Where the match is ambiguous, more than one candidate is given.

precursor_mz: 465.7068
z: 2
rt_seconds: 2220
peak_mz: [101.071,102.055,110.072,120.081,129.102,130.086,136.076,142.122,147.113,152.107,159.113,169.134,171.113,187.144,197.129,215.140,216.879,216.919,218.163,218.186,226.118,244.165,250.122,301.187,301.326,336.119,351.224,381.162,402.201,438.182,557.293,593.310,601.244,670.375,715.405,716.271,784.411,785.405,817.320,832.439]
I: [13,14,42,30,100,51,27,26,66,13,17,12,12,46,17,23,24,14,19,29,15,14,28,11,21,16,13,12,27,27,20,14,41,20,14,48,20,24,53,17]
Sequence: LTDYGMCK
Confidence: 99%
Modified residues: none
Calculated monoisotopic mass: 929.3987 Da
Mass error: +0.4 ppm
Residues the ladder does not order: none
Peak labels: 129.102 is y1-H2O, 130.086 is y1-NH3, 136.076 is immonium Y, 147.113 is y1, 187.144 is a2, 197.129 is b2-H2O, 215.140 is b2, 250.122 is y2, 336.119 is internal DYG, 381.162 is y3, 438.182 is y4, 601.244 is y5, 716.271 is y6, 817.320 is y7

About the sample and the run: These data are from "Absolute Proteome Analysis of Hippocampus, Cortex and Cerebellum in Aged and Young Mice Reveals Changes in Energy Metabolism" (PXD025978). Sample source (organism): Mus musculus. Sample conditions: strain: C57BL/10J; extract: SDS lysate, MED FASP LysC and trypsin digest. The digestion used trypsin. MS instrument: Q Exactive HF | fragmentation: HCD.